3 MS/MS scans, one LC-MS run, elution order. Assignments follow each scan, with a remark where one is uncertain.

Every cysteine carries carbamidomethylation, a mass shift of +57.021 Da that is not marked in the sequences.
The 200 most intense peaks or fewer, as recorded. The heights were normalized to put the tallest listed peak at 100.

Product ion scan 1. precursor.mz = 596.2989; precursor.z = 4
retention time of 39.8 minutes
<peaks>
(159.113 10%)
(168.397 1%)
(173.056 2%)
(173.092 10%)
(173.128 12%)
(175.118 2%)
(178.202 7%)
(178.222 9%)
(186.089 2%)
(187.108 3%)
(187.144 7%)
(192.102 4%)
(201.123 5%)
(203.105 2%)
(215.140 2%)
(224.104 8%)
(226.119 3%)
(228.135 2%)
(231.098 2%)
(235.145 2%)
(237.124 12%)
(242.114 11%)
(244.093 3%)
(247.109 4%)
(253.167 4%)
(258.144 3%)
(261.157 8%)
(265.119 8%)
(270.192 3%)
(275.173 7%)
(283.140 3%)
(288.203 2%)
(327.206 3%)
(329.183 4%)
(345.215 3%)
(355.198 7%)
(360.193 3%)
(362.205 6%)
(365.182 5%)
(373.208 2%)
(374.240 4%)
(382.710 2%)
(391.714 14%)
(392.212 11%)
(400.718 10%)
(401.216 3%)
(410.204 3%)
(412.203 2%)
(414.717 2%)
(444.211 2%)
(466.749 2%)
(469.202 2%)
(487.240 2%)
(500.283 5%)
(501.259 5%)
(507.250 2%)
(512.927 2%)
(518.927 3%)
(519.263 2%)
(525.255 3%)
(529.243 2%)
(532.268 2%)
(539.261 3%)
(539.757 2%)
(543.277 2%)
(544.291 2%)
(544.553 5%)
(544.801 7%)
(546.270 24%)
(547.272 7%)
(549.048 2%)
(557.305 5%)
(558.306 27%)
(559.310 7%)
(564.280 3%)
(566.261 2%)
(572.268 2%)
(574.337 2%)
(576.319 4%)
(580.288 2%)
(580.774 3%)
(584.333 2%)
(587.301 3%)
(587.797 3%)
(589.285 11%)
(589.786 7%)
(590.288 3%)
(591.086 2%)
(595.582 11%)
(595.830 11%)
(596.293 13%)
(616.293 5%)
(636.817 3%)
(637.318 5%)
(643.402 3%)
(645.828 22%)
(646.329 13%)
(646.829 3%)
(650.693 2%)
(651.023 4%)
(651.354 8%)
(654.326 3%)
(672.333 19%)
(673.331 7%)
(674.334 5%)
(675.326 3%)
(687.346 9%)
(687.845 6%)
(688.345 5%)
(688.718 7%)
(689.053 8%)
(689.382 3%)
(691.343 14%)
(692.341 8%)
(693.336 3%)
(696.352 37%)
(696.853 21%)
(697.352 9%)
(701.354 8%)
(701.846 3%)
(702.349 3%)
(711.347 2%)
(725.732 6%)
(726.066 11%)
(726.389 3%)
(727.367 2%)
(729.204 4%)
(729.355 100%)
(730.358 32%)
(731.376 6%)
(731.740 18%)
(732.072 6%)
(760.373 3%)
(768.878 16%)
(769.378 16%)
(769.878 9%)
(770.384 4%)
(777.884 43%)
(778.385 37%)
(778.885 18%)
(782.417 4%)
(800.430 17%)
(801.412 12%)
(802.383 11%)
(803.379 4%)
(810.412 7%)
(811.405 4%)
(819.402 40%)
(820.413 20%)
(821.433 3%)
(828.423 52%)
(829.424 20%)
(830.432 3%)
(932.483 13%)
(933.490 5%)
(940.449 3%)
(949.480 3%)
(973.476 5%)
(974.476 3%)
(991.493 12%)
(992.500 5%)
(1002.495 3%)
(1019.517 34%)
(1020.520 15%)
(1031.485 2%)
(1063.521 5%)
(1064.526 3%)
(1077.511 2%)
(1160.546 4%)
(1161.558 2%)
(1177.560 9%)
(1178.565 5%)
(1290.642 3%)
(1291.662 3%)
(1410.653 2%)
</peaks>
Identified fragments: 261.157 y2; 362.205 y3; 564.280 y4; 949.480 y7; 1063.521 y8; 532.268 y8++; 1177.560 y9; 589.285 y9++; 1290.642 y10; 645.828 y10++; 696.352 y11++; 777.884 y12++; 518.927 y12+++; 270.192 b2; 500.283 b4; 557.305 b5; 672.333 b6; 729.355 b7; 365.182 b7++; 828.423 b8; 414.717 b8++; 991.493 b9; 173.092 y3-NH3++; 546.270 y4-H2O; 1160.546 y9-NH3; 580.774 y9-NH3++; 636.817 y10-H2O++; 637.318 y10-NH3++; 687.346 y11-H2O++; 768.878 y12-H2O++; 253.167 b2-NH3; 654.326 b6-H2O; 711.347 b7-H2O; 810.412 b8-H2O; 811.405 b8-NH3; 973.476 b9-H2O; 487.240 b9-H2O++; 800.430 a8; 173.056 int GD; 187.144 int TL-CO; 203.105 int TE-CO; 215.140 int TL; 228.135 int LN; 231.098 int TE; 237.124 int YT-CO; 244.093 int NE; 247.109 int YT-H2O; 258.144 int EK; 265.119 int YT; 329.183 int TLN; 519.263 y12+++ isotope; 547.272 y4-H2O isotope; 589.786 y9++ isotope; 590.288 y9++ 2nd isotope; 646.329 y10++ isotope; 646.829 y10++ 2nd isotope; 673.331 b6 isotope; 674.334 b6 2nd isotope; 687.845 y11-H2O++ isotope; 688.345 y11-H2O++ 2nd isotope; 696.853 y11++ isotope; 697.352 y11++ 2nd isotope; 730.358 b7 isotope; 769.378 y12-H2O++ isotope; 769.878 y12-H2O++ 2nd isotope; 770.384 y12-H2O++ 3rd isotope; 778.385 y12++ isotope; 778.885 y12++ 2nd isotope; 829.424 b8 isotope; 830.432 b8 2nd isotope; 974.476 b9-H2O isotope; 992.500 b9 isotope; 1064.526 y8 isotope; 1161.558 y9-NH3 isotope; 1178.565 y9 isotope
Peptide: LRTEGDGVYTLNNEKQW[+15.9949]TNK 0.75
Observed mass: 2381.166 Da

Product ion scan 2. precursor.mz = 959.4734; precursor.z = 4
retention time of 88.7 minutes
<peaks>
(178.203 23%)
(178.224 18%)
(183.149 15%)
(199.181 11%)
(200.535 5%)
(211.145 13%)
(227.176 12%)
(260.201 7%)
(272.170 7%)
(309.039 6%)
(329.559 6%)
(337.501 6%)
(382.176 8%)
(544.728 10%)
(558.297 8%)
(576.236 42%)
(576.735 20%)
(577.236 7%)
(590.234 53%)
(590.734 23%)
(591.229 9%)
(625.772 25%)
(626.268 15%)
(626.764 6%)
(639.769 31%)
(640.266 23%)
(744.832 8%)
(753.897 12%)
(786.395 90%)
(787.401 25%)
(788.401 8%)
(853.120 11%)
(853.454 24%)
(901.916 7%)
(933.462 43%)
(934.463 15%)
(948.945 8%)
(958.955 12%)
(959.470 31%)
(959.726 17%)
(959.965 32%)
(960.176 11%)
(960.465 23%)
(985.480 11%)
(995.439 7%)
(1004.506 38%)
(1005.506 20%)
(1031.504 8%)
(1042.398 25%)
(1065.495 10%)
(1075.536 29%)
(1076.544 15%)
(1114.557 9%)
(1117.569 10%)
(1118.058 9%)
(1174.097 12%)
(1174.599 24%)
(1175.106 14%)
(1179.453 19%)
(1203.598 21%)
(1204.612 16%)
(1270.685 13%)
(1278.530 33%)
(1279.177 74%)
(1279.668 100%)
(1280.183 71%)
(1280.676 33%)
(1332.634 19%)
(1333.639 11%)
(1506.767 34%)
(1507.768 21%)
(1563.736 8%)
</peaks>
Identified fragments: 260.201 y2; 1506.767 y13; 753.897 y13++; 853.454 y15++; 1117.569 y20++; 1174.097 y21++; 1279.177 y23++; 853.120 y23+++; 1042.398 b8; 1179.453 b9; 590.234 b9++; 1278.530 b10; 639.769 b10++; 744.832 b12++; 1065.495 b18++; 1270.685 y23-NH3++; 959.470 parent++++; 183.149 int PI-CO; 199.181 int IL-CO; 211.145 int PI; 227.176 int IL; 590.734 b9++ isotope; 640.266 b10++ isotope; 959.726 parent++++ isotope; 1174.599 y21++ isotope; 1175.106 y21++ 2nd isotope; 1279.668 y23++ isotope; 1507.768 y13 isotope
Peptide: CSFTKEECHVPILEANVDAKPEKESYE[+14.0157]VGDVLK 0.10; else CSFTKEECHVPILEANVDAKPE[+14.0157]KESYEVGDVLK 0.10; else CSFTKEECHVPILEANVDAKPEKE[+14.0157]SYEVGDVLK 0.10; else CSFTKEECHVPILEANVDAKPEK[+14.0157]ESYEVGDVLK 0.05
These differ only in where the modification sits.
Observed mass: 3833.864 Da

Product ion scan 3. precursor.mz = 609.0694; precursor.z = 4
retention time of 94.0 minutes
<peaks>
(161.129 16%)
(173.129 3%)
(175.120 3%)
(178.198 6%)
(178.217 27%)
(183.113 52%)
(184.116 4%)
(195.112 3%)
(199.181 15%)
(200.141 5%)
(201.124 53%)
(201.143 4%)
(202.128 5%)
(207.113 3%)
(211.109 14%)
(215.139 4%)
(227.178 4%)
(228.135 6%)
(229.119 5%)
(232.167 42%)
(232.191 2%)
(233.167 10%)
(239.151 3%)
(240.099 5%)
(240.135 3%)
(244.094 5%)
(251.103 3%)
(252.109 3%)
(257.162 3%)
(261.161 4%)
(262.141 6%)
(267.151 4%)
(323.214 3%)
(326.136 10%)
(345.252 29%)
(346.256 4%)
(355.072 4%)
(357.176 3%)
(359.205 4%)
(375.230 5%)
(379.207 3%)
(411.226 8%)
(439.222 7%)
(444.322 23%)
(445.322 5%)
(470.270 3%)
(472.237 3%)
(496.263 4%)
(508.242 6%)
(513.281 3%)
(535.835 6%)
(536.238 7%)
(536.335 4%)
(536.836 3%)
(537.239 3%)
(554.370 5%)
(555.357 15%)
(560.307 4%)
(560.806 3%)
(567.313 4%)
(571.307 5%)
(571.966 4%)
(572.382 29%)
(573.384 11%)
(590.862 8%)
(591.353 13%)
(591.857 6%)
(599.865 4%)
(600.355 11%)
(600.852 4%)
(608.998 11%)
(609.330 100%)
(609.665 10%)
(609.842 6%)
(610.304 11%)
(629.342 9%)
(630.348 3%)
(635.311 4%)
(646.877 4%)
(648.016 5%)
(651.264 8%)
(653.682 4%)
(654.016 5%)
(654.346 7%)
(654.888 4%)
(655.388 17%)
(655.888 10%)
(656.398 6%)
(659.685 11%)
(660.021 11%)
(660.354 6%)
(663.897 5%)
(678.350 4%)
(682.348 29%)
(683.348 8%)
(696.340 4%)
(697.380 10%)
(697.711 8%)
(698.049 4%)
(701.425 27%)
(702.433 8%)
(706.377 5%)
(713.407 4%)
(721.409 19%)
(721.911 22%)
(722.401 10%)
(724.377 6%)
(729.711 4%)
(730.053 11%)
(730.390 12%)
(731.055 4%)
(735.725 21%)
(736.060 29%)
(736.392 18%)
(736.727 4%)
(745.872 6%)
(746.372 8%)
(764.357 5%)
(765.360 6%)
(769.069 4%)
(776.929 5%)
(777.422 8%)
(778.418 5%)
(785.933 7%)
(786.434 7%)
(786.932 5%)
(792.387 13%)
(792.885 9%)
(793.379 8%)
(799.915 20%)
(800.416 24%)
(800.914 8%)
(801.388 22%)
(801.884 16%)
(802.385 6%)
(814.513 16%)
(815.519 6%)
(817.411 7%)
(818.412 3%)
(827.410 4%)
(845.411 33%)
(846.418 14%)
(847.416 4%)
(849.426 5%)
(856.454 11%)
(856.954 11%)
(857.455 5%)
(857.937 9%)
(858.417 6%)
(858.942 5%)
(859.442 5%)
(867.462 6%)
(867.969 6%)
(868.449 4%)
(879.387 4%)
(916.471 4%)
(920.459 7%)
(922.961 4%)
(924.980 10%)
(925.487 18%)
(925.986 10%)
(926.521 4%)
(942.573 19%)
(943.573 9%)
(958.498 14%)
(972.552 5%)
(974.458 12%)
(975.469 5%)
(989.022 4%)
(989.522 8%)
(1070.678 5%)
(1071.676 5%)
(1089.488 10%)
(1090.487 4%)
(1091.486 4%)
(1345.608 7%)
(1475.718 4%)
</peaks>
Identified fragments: nothing assigned
Peptide: unknown
Observed mass: 2432.248 Da

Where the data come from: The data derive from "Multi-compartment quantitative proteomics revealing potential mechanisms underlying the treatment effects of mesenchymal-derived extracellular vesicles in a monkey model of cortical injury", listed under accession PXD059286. The sample derives from Macaca mulatta. Sample conditions: material: depleted plasma; health: cortical injury of primary motor cortex; time: 14 days after injury (before second infusion). Digestion enzyme: trypsin. The measurements used Orbitrap Fusion Lumos as the mass spectrometer and HCD for fragmentation.